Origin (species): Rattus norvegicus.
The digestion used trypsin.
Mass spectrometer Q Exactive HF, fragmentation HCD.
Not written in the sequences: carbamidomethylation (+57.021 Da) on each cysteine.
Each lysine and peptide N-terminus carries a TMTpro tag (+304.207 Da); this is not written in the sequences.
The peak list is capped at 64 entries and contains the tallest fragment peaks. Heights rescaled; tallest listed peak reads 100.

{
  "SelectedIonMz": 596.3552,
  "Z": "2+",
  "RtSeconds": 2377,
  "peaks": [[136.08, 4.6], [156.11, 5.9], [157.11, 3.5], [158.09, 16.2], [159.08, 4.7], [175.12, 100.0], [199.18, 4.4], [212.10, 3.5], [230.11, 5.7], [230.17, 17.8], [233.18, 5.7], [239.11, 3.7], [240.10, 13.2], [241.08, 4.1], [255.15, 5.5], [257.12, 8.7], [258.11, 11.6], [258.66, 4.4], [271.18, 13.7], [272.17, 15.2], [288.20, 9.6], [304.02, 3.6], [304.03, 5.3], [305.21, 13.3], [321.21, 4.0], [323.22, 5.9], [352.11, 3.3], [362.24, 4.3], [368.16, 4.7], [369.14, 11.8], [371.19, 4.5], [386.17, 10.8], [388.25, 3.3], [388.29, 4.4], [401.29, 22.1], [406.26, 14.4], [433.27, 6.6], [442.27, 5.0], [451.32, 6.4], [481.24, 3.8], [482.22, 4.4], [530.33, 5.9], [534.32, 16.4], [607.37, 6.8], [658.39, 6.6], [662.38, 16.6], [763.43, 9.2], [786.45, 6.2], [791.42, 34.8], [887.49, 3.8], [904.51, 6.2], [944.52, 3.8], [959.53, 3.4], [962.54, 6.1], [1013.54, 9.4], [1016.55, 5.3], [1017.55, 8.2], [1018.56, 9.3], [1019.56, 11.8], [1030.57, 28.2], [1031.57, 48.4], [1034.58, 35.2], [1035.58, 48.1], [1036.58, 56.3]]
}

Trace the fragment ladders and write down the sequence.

Precursor m/z = 596.3552, charge = 2+, neutral mass = 1190.696 Da.

From a start of water plus a proton (19.018), the y ions read from the C-terminal end:
y1 175.12: +156.10 = R
y2 288.20: +113.08 = L/I
y3 401.29: +113.09 = L/I
y4 530.33: +129.04 = E
y5 658.39: +128.06 = Q
y6 786.45: +128.06 = Q
Intact peptide (MH+) less the final y ion: 405.25 = T with the terminal +304.21

b series read N-terminus first; origin at a proton (1.007):
b1 406.26: +405.25 = T with the terminal +304.21
b2 534.32: +128.06 = Q
b3 662.38: +128.06 = Q
b4 791.42: +129.04 = E
b5 904.51: +113.09 = L/I
Gap between the last b ion and the whole peptide (MH+, less water): 269.18 = a gap, perhaps L/I + R

The matching peptide is TQQEILR; 1190.694 Da is its calculated mass. The mass differences alone cannot distinguish L from I.

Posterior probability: 99%
Peak annotations: y1 = 175.12 | b4 = 791.42 | y3 = 401.29 | b3 = 662.38 | b2 = 534.32 | y1-NH3 = 158.09 | b1 = 406.26 | y2-NH3 = 271.18 | whole tag = 305.21 | internal-QQE = 386.17 | y2 = 288.20 | a4 = 763.43 | y5 = 658.39 | y6 = 786.45 | b5 = 904.51 | y4 = 530.33 | internal-QQE-H2O = 368.16 | internal-QEI = 371.19 | y1-H2O = 157.11